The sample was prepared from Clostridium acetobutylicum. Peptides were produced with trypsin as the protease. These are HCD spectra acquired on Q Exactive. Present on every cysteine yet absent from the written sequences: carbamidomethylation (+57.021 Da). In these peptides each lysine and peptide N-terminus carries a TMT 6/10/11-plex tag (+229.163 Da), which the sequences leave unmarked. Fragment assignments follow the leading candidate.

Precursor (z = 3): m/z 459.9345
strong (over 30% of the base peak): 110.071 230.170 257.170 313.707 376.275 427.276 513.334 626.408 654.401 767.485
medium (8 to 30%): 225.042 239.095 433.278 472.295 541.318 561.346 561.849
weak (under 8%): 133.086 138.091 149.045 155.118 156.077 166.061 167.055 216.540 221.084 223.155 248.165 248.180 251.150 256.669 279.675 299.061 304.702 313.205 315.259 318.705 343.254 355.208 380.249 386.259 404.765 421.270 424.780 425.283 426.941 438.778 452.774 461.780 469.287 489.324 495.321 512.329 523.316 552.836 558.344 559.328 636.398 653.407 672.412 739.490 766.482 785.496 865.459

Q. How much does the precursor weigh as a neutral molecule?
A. Subtract 1.00728 from the m/z and multiply the result by 3: 1376.782 Da.

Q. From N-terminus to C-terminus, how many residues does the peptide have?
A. Residue count: 7.

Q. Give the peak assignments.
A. 110.071 is immonium H, 223.155 is int(LH-CO), 230.170 is tag ion, 251.150 is int(LH), 257.170 is y2++, 315.259 is a1, 343.254 is b1, 376.275 is y1, 404.765 is y5-H3PO4++, 427.276 is precursor-H3PO4+++, 452.774 is b6-H3PO4++, 469.287 is y6-H3PO4++, 472.295 is b2, 495.321 is y2-H2O, 513.334 is y2, 541.318 is b3-H3PO4, 626.408 is y3, 654.401 is b4-H3PO4, 767.485 is b5-H3PO4, 865.459 is b5

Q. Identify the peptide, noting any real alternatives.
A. LES[+79.9663]ILHK 0.99

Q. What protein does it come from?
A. ATPases with chaperone activity clpC, two ATP-binding domain (clpC, Q97EC4), residues 506 to 512.

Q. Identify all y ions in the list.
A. y1, y2 and y3.

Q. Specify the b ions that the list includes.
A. b1, b2 and b5.

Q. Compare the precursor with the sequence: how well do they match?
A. The computed m/z is 459.9351; the error is therefore -1.3 ppm.